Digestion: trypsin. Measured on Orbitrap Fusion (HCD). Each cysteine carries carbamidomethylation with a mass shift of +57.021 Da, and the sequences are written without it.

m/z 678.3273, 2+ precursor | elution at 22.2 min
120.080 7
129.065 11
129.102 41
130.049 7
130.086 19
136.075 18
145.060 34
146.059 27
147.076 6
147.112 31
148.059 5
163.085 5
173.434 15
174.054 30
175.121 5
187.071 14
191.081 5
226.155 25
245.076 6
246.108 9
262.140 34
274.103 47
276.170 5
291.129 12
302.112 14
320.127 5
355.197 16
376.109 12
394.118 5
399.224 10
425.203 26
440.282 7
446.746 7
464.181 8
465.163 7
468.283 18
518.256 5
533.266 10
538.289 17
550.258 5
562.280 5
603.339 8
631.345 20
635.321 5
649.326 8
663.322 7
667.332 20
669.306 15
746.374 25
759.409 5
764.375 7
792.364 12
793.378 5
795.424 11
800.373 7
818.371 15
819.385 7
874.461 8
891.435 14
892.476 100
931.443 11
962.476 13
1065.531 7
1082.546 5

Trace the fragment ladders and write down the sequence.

The precursor at m/z 678.3273 with charge 2+ has a neutral mass of 1354.640 Da.

From a start of water plus a proton (19.018), the y ions read from the C-terminal end:
y1 147.112: +128.094 = K
y2 262.140: +115.028 = D
y3 425.203: +163.063 = Y
y4 538.289: +113.086 = L/I
y5 667.332: +129.043 = E
y6 795.424: +128.092 = K
y7 892.476: +97.052 = P
y8 1082.546: +190.070 = W(+3.99)
From the final y ion to the full peptide (MH+): 273.10 = perhaps C(+57.02) + L/I, or S + W (order unknown)

b-ion ladder, read starting at the N-terminus, from a single proton (1.007):
b2 145.060: +144.053 = perhaps G + S (order unknown)
b3 274.103: +129.043 = E
b4 464.181: +190.078 = W(+3.99)
b 818.371: +354.190 = residues left unassigned
b 931.443: +113.072 = L/I
Mass difference, last b ion to MH+ minus H2O: 406.19 = residues left unassigned

Combined: {144.053}EW[+3.9949]PKELYDK. These steps give only the mass of each gap. Any L could be I.

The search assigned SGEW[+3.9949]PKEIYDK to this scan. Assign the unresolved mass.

- SG: calculated 144.053, observed 144.053
The peptide's calculated mass is 1354.640 Da.

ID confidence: 0.90
Fragment ions:
147.112 y1
262.140 y2
425.203 y3
538.289 y4
667.332 y5
795.424 y6
892.476 y7
446.746 y7 2+
1082.546 y8
145.060 b2
274.103 b3
464.181 b4
818.371 b7
931.443 b8
129.102 y1-H2O
130.086 y1-NH3
649.326 y5-H2O
874.461 y7-H2O
1065.531 y8-NH3
533.266 y8-NH3 2+
246.108 a3
187.071 int GE
226.155 int PK
302.112 int EW[+3.9949]-H2O
320.127 int EW[+3.9949]
355.197 int PKE
468.283 int PKEI
631.345 int PKEIY
746.374 int PKEIYD
136.075 immonium Y